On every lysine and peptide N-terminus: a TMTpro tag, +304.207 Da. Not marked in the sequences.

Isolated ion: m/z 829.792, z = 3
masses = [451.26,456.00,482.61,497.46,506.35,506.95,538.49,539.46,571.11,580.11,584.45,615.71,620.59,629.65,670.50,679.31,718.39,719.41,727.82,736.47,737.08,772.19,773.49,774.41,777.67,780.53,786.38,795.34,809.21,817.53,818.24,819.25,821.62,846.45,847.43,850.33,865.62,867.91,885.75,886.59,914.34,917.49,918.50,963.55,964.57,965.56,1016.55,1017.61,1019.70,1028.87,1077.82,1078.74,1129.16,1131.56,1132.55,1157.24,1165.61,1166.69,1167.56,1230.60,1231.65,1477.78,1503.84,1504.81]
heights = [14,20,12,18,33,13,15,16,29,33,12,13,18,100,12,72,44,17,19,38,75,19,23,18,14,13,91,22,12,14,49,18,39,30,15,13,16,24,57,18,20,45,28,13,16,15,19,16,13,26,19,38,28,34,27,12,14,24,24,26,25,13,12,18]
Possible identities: {"IANVAHTFVVDVAQGTQVTGR": "99%"}
Intensity explained: 51%; Bonds covered: 14 of 20; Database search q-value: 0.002; From protein: Proliferation-associated protein 2G4 (PA2G4, Q9UQ80); Protein's organism: Homo sapiens; Precursor neutral mass: 2486.354 Da; Order not fixed by the main ion series: I1-A5, V18-G20
Assigned peaks: [(456.00, "b6(2+)"), (506.35, "b7(2+)"), (580.11, "b8(2+)"), (615.71, "y12(2+)"), (679.31, "b10(2+)"), (718.39, "y7"), (719.41, "y7 M+1"), (736.47, "b11(2+)"), (773.49, "b5"), (780.53, "y15-H2O(2+)"), (786.38, "b12(2+)"), (821.62, "b13(2+)"), (846.45, "y8"), (847.43, "y8 M+1"), (885.75, "b14(2+)"), (914.34, "b15(2+)"), (917.49, "y9"), (918.50, "y9 M+1"), (964.57, "b16(2+)"), (1016.55, "y10"), (1017.61, "y10 M+1"), (1019.70, "b17-H2O(2+)"), (1028.87, "b17(2+)"), (1131.56, "y11"), (1132.55, "y11 M+1"), (1157.24, "b20(2+)"), (1230.60, "y12"), (1231.65, "y12 M+1")]

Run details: The origin of the sample is Homo sapiens. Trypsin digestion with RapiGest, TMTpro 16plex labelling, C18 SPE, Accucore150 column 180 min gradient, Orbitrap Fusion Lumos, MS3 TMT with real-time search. Experimental condition: strain: HEK293T; material: cultured cells; extract: AHA-labelled newly synthesized proteins, streptavidin enrichment. Proteins were digested with trypsin. MS instrument: Orbitrap Fusion Lumos | fragmentation: CID. MS2 resolution: low (0.5 m/z tolerance).